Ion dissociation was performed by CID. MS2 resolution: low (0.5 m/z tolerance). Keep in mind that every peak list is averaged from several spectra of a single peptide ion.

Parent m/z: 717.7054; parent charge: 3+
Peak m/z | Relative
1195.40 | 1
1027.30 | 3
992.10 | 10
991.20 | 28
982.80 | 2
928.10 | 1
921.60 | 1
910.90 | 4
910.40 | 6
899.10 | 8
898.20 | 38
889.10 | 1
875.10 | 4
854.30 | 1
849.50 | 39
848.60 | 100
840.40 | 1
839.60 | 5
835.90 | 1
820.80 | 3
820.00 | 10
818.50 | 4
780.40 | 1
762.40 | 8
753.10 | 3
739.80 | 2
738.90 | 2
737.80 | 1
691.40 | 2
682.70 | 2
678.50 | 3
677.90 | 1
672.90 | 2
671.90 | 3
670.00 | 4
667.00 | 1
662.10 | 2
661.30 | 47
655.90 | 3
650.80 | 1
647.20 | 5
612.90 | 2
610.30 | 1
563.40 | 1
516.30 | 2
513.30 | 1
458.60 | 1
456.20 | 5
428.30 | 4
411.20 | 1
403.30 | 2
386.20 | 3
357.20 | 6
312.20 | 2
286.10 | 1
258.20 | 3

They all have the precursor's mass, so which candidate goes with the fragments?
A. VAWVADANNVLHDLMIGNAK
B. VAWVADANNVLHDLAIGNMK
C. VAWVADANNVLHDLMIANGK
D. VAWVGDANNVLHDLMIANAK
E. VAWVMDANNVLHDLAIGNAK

D. b and y ions matched to peaks: 6 for A, 5 for B, 5 for C, 19 for D and 6 for E.

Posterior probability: 99%
Labelled peaks: 848.60 = y16^2, 661.30 = y18^3, 898.20 = y17^2, 991.20 = y18^2, 820.00 = y15^2, 762.40 = y14^2, 357.20 = b3, 647.20 = y6, 456.20 = b4, 818.50 = b15^2, 875.10 = b16^2, 670.00 = y12^2, 386.20 = y4-17, 516.30 = y5